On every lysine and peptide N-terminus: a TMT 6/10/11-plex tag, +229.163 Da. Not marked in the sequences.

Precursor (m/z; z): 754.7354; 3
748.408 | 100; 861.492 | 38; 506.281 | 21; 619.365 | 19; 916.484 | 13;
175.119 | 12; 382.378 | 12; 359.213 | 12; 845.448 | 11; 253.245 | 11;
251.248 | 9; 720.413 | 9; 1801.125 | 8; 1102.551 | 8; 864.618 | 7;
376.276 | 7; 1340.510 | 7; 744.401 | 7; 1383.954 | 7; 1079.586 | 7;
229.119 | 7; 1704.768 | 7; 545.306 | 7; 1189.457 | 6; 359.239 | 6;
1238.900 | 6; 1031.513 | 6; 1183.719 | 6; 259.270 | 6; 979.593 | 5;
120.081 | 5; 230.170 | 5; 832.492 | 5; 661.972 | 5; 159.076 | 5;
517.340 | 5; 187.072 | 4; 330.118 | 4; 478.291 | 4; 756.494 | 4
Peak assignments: 120.081 -> F immonium | 159.076 -> int(DA-CO) | 175.119 -> y1 | 187.072 -> int(DA) | 229.119 -> int(ID) | 230.170 -> intact tag | 359.213 -> b1 | 359.239 -> y3 | 478.291 -> a2 | 506.281 -> b2 | 545.306 -> y5 | 619.365 -> b3 | 720.413 -> a4 | 744.401 -> y7 | 748.408 -> b4 | 845.448 -> y8 | 861.492 -> b5 | 916.484 -> y9 | 1031.513 -> y10 | 1102.551 -> y11
Proposed peptides:
1. EFLELIDAADATAQGEIAR (very high, 99%)
Modified residues: only the fixed ones; Mass error: +4.5 ppm; Explained intensity: 69%; Protein match: Transducin/WD40 repeat-like superfamily protein (KIW84_030755, A0A9D4XQL1); Protein positions: 1015-1033; Neutral mass: 2261.184 Da; Order not shown by the fragments: I6-A8, A13-Q14, G15-E16, I17-A18

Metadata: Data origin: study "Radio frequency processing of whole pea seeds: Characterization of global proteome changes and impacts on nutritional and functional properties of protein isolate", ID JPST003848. Sample: Lathyrus oleraceus subsp. oleraceus. The sample: material: seed protein isolate. Enzymatic digestion was performed using trypsin. The spectra were recorded on Q Exactive.